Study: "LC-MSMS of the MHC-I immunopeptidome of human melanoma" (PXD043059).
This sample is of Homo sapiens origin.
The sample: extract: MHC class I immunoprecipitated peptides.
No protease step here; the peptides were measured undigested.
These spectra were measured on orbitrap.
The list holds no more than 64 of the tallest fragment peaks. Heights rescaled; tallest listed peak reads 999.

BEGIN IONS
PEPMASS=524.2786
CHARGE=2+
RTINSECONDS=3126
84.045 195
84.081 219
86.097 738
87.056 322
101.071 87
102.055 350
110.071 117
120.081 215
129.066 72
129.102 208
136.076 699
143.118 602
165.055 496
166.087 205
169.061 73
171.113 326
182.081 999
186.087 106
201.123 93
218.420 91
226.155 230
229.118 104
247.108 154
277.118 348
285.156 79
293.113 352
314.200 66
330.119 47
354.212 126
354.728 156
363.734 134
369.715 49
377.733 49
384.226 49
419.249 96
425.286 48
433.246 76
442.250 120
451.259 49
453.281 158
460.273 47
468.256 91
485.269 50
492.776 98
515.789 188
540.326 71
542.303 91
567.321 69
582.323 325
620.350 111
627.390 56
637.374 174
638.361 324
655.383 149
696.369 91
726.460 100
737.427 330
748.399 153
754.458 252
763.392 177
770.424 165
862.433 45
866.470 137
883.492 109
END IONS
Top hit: GLNPKQVEY, almost certain, 98%
Modified residues: none
Formula: C47H74N12O15
Calculated mass: 1046.5397 Da
Mass error: +2.8 ppm
Share of listed intensity explained: 60%
Backbone bonds with an ion: 5 of 8
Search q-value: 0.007
From protein: Aspartate aminotransferase, cytoplasmic (GOT1, P17174)
Residues: 365-373
Order not shown by the fragments: G1-L2, P4-Q6
Fragment matches:
182.081	y1
763.392	y6
171.113	b2
285.156	b3
638.361	b6
737.427	b7
866.470	b8
293.113	y2-H2O
620.350	b6-H2O
143.118	a2
201.123	internal-VE-CO
226.155	internal-PK
229.118	internal-VE
354.212	internal-PKQ
453.281	internal-LNPK
468.256	internal-NPKQ
485.269	internal-KQVE
582.323	internal-PKQVE
84.045	Imm-E-H2O
84.081	Imm-K-NH3
86.097	Imm-L/I
87.056	Imm-N
101.071	Imm-Q
102.055	Imm-E
136.076	Imm-Y